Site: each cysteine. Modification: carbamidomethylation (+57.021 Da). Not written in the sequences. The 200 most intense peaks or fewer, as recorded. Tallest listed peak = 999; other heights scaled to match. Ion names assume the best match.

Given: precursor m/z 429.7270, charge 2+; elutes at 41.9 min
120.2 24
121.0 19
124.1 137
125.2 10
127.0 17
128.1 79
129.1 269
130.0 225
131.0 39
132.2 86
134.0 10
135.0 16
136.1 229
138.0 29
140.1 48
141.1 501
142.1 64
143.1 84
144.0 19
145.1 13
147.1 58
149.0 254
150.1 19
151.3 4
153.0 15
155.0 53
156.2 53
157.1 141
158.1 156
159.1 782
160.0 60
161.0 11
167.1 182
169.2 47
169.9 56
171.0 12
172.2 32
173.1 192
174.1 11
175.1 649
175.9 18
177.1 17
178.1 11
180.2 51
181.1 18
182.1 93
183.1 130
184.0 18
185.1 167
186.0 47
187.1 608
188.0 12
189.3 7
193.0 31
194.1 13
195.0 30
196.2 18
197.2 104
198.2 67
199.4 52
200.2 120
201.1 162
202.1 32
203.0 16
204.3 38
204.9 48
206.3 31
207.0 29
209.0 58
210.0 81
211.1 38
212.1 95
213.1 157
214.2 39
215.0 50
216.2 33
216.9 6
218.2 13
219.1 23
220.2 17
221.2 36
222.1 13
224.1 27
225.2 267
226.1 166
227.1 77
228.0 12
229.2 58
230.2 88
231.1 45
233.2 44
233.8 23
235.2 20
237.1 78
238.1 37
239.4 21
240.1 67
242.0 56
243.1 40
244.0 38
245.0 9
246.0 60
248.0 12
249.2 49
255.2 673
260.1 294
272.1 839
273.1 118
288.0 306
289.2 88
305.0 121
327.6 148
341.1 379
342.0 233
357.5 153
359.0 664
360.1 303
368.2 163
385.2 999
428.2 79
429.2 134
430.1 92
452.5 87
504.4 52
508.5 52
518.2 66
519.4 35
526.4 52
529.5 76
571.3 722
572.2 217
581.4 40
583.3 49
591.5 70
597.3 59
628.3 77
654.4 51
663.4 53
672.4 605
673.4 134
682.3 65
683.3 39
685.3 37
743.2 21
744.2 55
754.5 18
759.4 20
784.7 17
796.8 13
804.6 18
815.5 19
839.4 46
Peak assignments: y1-H2O (157.1); y1-NH3 (158.1); y1 (175.1); b2 (187.1); a3 (260.1); y2 (272.1); b3 (288.0); y3-NH3 (368.2); y3 (385.2); y4 (571.3); y4 M+1 (572.2); y5-H2O (654.4); y5 (672.4); y5 M+1 (673.4)
Top hit: GETWLPR, highly likely, 90%
Calculated monoisotopic mass: 857.4396 Da
Intensity explained: 34%
Organism: Mycolicibacterium smegmatis
Precursor neutral mass: 857.439 Da
Order not shown by the fragments: G1-E2

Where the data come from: Derived from Mycolicibacterium smegmatis. The sample: material: whole cells; medium: Middlebrook 7H9; time: mid-exponential phase (OD600 0.8); genotype: nagA deletion mutant. The protease used was trypsin. The experiment used Orbitrap Fusion as its mass spectrometer. Fragment tolerance: 0.5 m/z.